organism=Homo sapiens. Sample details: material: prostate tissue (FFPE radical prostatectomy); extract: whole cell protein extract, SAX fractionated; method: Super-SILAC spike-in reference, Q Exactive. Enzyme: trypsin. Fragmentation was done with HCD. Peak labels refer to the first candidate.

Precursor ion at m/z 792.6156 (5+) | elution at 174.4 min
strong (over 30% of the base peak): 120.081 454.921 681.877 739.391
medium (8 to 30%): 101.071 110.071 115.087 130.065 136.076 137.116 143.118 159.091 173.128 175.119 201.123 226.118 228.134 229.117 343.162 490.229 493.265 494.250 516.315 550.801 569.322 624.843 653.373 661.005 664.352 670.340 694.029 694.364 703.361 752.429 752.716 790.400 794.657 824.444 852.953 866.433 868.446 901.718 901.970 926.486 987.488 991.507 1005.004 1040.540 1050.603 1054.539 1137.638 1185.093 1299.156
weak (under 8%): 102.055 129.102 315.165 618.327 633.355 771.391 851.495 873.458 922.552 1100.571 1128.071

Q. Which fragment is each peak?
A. a2+ (101.071); immonium E (102.055); immonium H (110.071); immonium F (120.081); immonium Y (136.076); immonium W (159.091); y1+ (175.119); internal VE-CO (201.123); internal PQ (226.118); b3+ (228.134); internal VE (229.117); internal GGID (343.162); y13+++ (454.921); y14+++ (493.265); b9++ (494.250); y4+ (516.315); y11++ (569.322); y12-NH3++ (624.843); y12++ (633.355); y5+ (653.373); b13++ (664.352); b18+++ (670.340); y13++ (681.877); b19+++ (703.361); y14++ (739.391); b21+++ (771.391); b22+++ (790.400); y16++ (824.444); y17++ (852.953); b24+++ (866.433); b16++ (868.446); y8+ (922.552); y18++ (926.486); b9+ (987.488); b18++ (1005.004); y10+ (1050.603); b19++ (1054.539); b10+ (1100.571); b20++ (1128.071); y11+ (1137.638); b22++ (1185.093); b24++ (1299.156)

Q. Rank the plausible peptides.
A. GAVEPDRYVILGGHRDSWVFGGIDPQSGAAVVHEIVR
Match confidence: secure

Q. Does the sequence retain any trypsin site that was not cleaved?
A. n = 2; after R7 and R15.